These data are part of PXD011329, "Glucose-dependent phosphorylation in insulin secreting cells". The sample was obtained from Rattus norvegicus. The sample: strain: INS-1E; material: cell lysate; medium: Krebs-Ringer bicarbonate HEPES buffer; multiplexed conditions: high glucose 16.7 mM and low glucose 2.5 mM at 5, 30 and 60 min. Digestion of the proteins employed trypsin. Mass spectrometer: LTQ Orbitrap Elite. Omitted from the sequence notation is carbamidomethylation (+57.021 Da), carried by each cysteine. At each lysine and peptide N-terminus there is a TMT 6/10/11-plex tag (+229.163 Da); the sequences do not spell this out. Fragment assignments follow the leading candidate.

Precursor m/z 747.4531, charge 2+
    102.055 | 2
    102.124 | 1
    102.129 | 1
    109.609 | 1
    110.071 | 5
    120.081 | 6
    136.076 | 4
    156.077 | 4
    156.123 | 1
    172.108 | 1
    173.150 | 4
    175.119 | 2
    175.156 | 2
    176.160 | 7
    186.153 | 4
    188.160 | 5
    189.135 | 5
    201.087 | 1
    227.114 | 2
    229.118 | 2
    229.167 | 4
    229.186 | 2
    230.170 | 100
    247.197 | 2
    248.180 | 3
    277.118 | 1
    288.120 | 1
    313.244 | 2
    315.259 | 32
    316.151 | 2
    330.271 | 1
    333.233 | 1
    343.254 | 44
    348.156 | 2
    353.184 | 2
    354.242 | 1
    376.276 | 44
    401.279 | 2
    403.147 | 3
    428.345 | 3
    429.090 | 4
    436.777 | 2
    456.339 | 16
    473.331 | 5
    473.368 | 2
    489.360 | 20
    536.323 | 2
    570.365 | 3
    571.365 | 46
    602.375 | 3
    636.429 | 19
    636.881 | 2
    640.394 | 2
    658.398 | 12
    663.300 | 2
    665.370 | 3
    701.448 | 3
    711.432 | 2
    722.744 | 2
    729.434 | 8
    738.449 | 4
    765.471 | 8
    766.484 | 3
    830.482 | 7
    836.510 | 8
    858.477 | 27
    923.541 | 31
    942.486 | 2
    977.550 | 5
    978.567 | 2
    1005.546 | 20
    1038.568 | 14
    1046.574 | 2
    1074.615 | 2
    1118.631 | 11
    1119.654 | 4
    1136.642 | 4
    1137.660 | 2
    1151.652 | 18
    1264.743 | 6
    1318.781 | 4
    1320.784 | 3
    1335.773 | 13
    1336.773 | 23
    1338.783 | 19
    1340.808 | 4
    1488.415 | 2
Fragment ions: 102.055 is Imm-E; 120.081 is Imm-F; 201.087 is AE internal; 229.118 is LD internal; 230.170 is whole tag; 277.118 is EF internal; 288.120 is SAE internal; 315.259 is a1; 316.151 is LDS internal; 343.254 is b1; 348.156 is AEF internal; 376.276 is y1; 403.147 is DSAE internal; 428.345 is a2; 456.339 is b2; 489.360 is y2; 571.365 is b3; 636.429 is y3; 640.394 is b4-H2O; 658.398 is b4; 729.434 is b5; 738.449 is parent-H2O^2+; 765.471 is y4; 830.482 is a6; 836.510 is y5; 858.477 is b6; 923.541 is y6; 977.550 is a7; 1005.546 is b7; 1038.568 is y7; 1118.631 is b8; 1151.652 is y8
Likeliest peptide: ILDSAEFIK
Est. probability: 99%
Calculated mass: 1492.8907 Da | Cleavages seen: 8 of 8 | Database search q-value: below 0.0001 | Taxon: Rattus norvegicus | Order taken from the database: none